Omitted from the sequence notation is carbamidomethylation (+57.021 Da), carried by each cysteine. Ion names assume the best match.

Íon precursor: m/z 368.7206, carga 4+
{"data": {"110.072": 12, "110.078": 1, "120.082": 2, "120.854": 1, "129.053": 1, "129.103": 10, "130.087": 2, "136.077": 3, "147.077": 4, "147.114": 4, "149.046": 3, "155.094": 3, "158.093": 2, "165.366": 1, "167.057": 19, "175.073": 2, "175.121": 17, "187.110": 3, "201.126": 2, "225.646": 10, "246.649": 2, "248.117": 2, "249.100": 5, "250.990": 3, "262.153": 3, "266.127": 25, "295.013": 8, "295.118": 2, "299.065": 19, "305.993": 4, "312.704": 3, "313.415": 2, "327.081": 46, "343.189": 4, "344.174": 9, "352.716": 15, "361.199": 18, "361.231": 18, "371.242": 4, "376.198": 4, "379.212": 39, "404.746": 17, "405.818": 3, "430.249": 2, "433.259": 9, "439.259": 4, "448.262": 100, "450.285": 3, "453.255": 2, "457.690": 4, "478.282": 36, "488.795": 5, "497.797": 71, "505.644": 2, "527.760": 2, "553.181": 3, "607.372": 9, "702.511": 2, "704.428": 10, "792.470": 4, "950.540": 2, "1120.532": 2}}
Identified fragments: 448.26 -> y8++, 497.80 -> y9++, 379.21 -> b3, 478.28 -> b4, 266.13 -> b2, 361.23 -> y6++, 361.20 -> b3-H2O, 175.12 -> y1, 404.75 -> y7++, 352.72 -> y6-NH3++, 110.07 -> imm. H, 704.43 -> y6-NH3, 607.37 -> y5-NH3, 433.26 -> b12+++, 249.10 -> b2-NH3, 488.80 -> y9-H2O++, 147.08 -> internal-SS-CO, 371.24 -> y3, 439.26 -> y8-H2O++, 450.29 -> a4, 312.70 -> y5++, 187.11 -> internal-VS, 175.07 -> internal-SS, 248.12 -> b2-H2O, 158.09 -> y1-NH3
Assignment: HQLVVSSPPRPVR
How sure: very high
Competing matches: none
Formula: C65H110N22O17; Share of listed intensity explained: 69%; Bonds covered: 9 of 12; Organism: Homo sapiens; Precursor neutral mass: 1470.853 Da; Order not shown by the fragments: H1-Q2, P9-R10, P11-V12

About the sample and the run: The biological material was derived from Homo sapiens. Digestion was done with trypsin. Note that fragmentation was by HCD.